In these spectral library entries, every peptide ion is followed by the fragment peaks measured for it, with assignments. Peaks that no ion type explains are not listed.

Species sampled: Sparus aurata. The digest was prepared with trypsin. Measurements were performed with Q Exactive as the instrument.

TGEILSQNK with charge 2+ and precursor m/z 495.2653
BEGIN PEAKS
74.061   20 "a1+"
84.045   20 "E-H2O immonium"
84.081   41 "K-NH3 immonium"
86.097   100 "L/I immonium"
87.056   7 "N immonium"
101.071   13 "Q immonium"
102.055   28 "E immonium"
129.102   66 "y1-H2O+"
130.086   25 "y1-NH3+"
131.082   10 "a2+"
147.113   48 "y1+"
159.076   30 "b2+"
261.155   16 "y2+"
288.119   26 "b3+"
389.215   5 "y3+"
401.202   7 "b4+"
476.245   13 "y4+"
589.330   15 "y5+"
END PEAKS
Confidence: near certain, 99%